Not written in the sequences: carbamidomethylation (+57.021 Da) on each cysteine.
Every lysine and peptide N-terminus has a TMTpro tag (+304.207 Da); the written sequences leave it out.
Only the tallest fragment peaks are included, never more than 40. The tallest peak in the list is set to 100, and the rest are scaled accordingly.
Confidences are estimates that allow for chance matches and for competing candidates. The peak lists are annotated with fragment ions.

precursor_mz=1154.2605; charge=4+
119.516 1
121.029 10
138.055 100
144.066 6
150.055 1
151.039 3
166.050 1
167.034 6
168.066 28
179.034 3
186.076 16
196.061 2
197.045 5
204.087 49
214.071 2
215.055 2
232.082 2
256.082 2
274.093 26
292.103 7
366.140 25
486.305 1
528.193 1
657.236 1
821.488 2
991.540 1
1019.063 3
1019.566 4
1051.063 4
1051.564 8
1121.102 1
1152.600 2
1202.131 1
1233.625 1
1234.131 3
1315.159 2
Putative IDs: none found
Observed mass: 4613.013 Da

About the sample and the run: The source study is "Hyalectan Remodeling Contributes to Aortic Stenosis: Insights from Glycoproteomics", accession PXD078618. This sample is of Homo sapiens origin. The sample: material: aortic valve leaflet; extract: guanidine HCl extract, glycopeptide enriched (HILIC-Z); multiplexed groups: control valve, noncalcified and calcified regions of diseased valve, pooled reference. Proteolysis: trypsin. Acquisition: HCD on Orbitrap Ascend.